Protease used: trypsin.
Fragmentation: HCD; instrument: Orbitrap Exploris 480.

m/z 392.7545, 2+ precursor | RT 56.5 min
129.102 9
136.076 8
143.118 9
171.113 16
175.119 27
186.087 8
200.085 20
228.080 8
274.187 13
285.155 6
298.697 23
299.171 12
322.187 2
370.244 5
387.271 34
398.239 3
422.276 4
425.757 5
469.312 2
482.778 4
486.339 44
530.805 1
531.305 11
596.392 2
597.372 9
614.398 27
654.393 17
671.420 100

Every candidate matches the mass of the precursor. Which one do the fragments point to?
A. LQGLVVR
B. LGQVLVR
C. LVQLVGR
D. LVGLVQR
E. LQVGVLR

B (LGQVLVR). Matched b and y fragment ions: 5 for A, 9 for B, 2 for C, 2 for D and 4 for E.

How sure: confident, 99%
Marked peaks:
143.118: a2+
171.113: b2+
175.119: y1+
186.087: int GQ
274.187: y2+
285.155: int GQV
299.171: b3+
370.244: y3-NH3+
387.271: y3+
398.239: b4+
469.312: y4-NH3+
486.339: y4+
597.372: y5-NH3+
614.398: y5+
654.393: y6-NH3+
671.420: y6+